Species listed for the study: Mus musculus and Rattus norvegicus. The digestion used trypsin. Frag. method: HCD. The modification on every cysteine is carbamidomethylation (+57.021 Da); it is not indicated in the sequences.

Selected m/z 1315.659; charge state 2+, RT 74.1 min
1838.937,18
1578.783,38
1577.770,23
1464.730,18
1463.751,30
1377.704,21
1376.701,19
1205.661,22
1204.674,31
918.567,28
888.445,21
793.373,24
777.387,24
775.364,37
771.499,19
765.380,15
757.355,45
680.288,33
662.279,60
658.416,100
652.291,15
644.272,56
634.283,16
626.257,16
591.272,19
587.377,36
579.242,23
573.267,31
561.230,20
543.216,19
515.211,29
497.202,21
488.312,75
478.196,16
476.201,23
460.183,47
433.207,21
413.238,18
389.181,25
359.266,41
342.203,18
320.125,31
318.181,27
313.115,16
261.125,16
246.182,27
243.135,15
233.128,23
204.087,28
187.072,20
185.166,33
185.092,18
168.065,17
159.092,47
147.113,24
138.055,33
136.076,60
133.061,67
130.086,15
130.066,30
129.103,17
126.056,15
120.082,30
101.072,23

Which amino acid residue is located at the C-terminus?
Lysine, written K.

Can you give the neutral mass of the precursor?
2629.303 Da [(m/z − 1.00728) × 2].

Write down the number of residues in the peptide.
25 amino acid residues.

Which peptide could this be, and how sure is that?
TTSADGFILFNSGDGNDFIAVELVK
Confidence: confident, 99%

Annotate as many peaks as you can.
120.082 (Imm-F); 129.103 (y1-H2O+); 130.086 (y1-NH3+); 147.113 (y1+); 185.092 (b2-H2O+); 187.072 (AD internal); 243.135 (EL internal); 246.182 (y2+); 318.181 (GFI internal); 320.125 (DGF internal); 342.203 (VEL internal); 359.266 (y3+); 413.238 (IAVE internal); 433.207 (DGFI internal); 476.201 (b5+); 488.312 (y4+); 515.211 (b6-H2O+); 587.377 (y5+); 652.291 (a7+); 658.416 (y6+); 662.279 (b7-H2O+); 680.288 (b7+); 765.380 (a8+); 771.499 (y7+); 775.364 (b8-H2O+); 793.373 (b8+); 888.445 (b9-H2O+); 918.567 (y8+); 1204.674 (y11+); 1376.701 (y13+); 1377.704 (y13+ iso1); 1463.751 (y14+); 1577.770 (y15+); 1578.783 (y15+ iso1)

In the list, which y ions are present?
y1, y2, y3, y4, y5, y6, y7, y8, y11, y13, y14 and y15.

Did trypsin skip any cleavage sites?
Count: 0.